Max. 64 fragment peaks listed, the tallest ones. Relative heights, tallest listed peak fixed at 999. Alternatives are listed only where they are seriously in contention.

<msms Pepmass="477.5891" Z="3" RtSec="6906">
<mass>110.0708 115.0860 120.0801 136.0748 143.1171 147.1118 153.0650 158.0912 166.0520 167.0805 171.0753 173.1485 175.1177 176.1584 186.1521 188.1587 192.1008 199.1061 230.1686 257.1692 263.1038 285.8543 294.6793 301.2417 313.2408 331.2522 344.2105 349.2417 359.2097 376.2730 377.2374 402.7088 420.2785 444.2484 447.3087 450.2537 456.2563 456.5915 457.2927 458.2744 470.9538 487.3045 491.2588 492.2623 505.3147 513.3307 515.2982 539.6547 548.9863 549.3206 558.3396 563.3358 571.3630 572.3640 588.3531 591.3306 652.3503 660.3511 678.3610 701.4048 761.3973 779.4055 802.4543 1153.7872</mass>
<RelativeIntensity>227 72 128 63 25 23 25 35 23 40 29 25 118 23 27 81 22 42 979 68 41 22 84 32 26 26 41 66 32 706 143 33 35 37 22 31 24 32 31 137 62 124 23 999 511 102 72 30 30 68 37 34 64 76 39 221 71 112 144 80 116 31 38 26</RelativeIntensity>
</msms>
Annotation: y1 +K(tmt) 376.2730 | y2 +E 505.3147 | y3 +M(ox) 652.3503 | b1 +(tmt)-F 377.2374 | b2 +D 492.2623 | b3 +V 591.3306 | b4 +S 678.3610 | b5 +T 779.4055 | y2-H2O 487.3045 | y3-CH4SO 588.3531 | b4-H2O 660.3511 | b5-H2O 761.3973 | a1 349.2417 | a3 563.3358 | precursor-CH4SO+++ 456.2563 | imm(F) 120.0801 | cleaved tag 230.1686 | precursor-CH4SO+++ isotope 456.5915
Top hit: (tmt)-FDVSTM(ox)EK(tmt)
Certainty: almost certain, 99%
Alternatives: -
Mods: a TMT 6/10/11-plex tag on the N-terminus, oxidation on M6 and a TMT 6/10/11-plex tag on K8
Molecular formula: C57[13C]8H105N11[15N]2O20S
Matched intensity: 66%
Backbone bonds with an ion: 7 of 7
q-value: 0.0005
Precursor neutral mass: 1429.745 Da
Order not fixed by the main ion series: none

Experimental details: Organisms in this study: Mus musculus and Rattus norvegicus. Proteolytic enzyme: trypsin. Instrument = Q Exactive HF.